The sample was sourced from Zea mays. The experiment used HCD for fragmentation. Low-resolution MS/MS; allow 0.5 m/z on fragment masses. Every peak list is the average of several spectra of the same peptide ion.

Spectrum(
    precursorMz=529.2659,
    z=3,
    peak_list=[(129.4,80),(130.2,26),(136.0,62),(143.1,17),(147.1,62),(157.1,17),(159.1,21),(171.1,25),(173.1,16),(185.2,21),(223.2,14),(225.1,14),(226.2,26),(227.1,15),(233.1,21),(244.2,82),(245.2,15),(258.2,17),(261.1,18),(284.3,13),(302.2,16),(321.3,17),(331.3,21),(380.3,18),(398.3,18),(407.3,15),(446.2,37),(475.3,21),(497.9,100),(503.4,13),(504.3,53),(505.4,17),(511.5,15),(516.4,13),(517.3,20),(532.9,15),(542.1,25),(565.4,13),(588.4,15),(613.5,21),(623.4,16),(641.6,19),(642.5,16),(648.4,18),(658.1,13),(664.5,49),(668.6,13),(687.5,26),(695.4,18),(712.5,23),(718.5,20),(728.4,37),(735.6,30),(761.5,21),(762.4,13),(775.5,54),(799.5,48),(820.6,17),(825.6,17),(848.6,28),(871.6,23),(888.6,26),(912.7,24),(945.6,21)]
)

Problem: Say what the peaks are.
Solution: y_1 +K (147.1) | y_2 +P (244.2) | y_3 +Y (407.3) | y_4 +P (504.3) | y_5++ +H (321.3) | y_7 +LA (825.6) | y_11++ (668.6) | y_11+++ (446.2) | b_4 (517.3) | b_5 +M (648.4) | b_6 +I (761.5) | b_8 +LA (945.6) | b_9++ +H (542.1) | y_2-H2O (226.2) | y_5-H2O (623.4) | y_6-NH3 (695.4) | b_2-H2O (233.1) | a_2 (223.2) | immonium Y (136.0) | y_4 isotope (505.4) | b_6 isotope (762.4)

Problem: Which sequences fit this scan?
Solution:
1) YSHEMILAHPYPK: very strong